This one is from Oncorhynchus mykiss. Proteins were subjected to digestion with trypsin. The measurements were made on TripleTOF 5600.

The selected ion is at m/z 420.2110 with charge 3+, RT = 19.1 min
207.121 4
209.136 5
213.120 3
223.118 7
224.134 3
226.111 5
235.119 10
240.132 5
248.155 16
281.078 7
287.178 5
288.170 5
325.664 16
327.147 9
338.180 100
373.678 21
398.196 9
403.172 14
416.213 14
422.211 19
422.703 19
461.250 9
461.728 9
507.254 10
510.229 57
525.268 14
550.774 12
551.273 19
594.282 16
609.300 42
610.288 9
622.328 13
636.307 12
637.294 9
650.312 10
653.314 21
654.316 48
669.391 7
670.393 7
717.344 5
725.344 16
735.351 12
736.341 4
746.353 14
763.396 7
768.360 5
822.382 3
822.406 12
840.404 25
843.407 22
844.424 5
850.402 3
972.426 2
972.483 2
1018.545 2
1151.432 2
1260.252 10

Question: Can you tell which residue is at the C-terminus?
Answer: Arginine, symbol R.

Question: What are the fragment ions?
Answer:
338.18: y2+
510.23: y4+
609.30: y5+
746.35: y6+
373.68: y6++
843.41: y7+
422.21: y7++
550.77: y9++
594.28: y10++
416.21: b4+
650.31: b6+
325.66: b6++
398.20: b4-H2O+
622.33: a6+
207.12: int. PH-CO
235.12: int. PH

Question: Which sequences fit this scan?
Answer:
1) ASKEPHVGDYR, high, 99%

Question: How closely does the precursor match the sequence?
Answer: Calculated m/z 420.2107 implies an error of +0.8 ppm.

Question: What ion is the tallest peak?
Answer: What appears at m/z 338.180 is y2+, namely the last 2 residues (YR), charge 1+.